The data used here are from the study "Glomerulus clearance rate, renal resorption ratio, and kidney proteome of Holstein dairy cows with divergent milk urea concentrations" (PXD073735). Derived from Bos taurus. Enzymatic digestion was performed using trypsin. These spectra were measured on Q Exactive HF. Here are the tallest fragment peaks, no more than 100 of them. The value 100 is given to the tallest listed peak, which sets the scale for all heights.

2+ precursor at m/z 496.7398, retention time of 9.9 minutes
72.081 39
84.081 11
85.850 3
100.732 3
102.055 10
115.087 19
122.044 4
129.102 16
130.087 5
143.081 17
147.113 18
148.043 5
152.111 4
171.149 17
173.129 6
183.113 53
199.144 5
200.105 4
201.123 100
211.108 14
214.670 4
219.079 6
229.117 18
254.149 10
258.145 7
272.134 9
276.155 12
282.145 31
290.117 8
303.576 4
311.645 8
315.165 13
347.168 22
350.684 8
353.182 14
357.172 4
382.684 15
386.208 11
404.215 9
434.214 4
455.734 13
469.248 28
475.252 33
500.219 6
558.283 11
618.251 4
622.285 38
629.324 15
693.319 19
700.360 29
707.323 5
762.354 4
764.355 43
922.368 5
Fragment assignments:
- 72.081: imm V
- 84.081: imm K-NH3
- 102.055: a1
- 115.087: AA-CO internal
- 129.102: y1-H2O
- 130.087: y1-NH3
- 143.081: AA internal
- 147.113: y1
- 200.105: AQ internal
- 201.123: a2
- 211.108: b2-H2O
- 219.079: AM[Oxidation] internal
- 229.117: b2
- 258.145: y2-H2O
- 276.155: y2
- 282.145: b3-H2O
- 290.117: AAM[Oxidation] internal
- 311.645: y5^2
- 315.165: y6-CH4SO^2
- 347.168: y6^2
- 350.684: y7-CH4SO^2
- 353.182: b4-H2O
- 382.684: y7^2
- 386.208: y3-H2O
- 404.215: y3
- 475.252: y4
- 500.219: b5-H2O
- 622.285: y5
- 629.324: y6-CH4SO
- 693.319: y6
- 700.360: y7-CH4SO
- 764.355: y7
Proposed sequence: EVAAM[Oxidation]AQEK [high, 99%]
Modified residues: oxidation on M5 | Elemental formula: C40H69N11O16S | Theoretical neutral mass: 991.4644 Da | Cleavages seen: 7 of 8 | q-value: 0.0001 | From protein: 2-oxoisovalerate dehydrogenase subunit beta, mitochondrial (BCKDHB, P21839) | Location: 286-294